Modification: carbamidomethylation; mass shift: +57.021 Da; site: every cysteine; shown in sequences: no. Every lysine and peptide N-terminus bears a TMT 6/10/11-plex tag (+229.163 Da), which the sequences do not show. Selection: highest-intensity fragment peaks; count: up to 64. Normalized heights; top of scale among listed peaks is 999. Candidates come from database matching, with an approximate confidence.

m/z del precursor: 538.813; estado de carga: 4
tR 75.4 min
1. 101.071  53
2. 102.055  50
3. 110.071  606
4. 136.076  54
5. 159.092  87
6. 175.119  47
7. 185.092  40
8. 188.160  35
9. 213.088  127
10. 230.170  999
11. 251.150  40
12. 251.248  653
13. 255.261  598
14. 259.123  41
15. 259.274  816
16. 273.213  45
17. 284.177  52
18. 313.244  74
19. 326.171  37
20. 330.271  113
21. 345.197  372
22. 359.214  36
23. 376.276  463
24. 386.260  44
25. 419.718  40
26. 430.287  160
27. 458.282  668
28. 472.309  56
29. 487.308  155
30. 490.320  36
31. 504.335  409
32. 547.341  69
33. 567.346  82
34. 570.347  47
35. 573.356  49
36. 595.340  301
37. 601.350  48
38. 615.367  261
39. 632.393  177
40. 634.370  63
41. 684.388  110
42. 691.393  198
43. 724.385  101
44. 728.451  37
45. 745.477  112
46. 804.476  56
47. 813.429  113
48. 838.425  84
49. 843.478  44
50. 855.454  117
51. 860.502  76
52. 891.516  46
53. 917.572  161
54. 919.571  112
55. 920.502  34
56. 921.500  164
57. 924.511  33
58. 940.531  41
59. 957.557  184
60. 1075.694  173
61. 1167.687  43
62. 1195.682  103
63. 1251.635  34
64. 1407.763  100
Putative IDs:
1) DLHENKPDLQQK: 0.99
Mods: only the fixed ones
Molecular formula: C86[13C]12H161N22[15N]3O28
Intensity explained: 60%
Bonds covered: 11 of 11
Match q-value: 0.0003
Source protein: Nesprin-1 (MGAL_10B088968, A0A8B6F2T3)
Protein's organism: Mytilus galloprovincialis
Observed mass: 2151.223 Da
Residues whose order the peaks leave open: none
Annotated peaks:
101.071 Q immonium
102.055 E immonium
110.071 H immonium
185.092 PD-CO internal
213.088 PD internal
230.170 cleaved tag
251.150 LH internal
326.171 PDL internal
345.197 b1
376.276 y1
419.718 b5 2+
430.287 a2
458.282 b2
472.309 NK internal
487.308 y2-NH3
504.335 y2
567.346 a3
570.347 KPD internal
595.340 b3
601.350 ENK internal
615.367 y3-NH3
632.393 y3
684.388 NKPD internal
724.385 b4
728.451 y4-NH3
745.477 y4
838.425 b5
843.478 y5-NH3
860.502 y5
940.531 y6-NH3
957.557 y6
1167.687 a6
1195.682 b6
1407.763 b8

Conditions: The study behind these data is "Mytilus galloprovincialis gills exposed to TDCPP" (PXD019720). organism=Mytilus galloprovincialis. Sample details: run type: fraction series; material: gills; mixed conditions: control, solvent control (acetone) and TDCPP 10 µg/L at 7 and 28 days; extract: high pH reversed-phase peptide fraction; fraction: fraction 4. For digestion, trypsin was used. The mass spectrometer used for acquisition was LTQ Orbitrap Elite.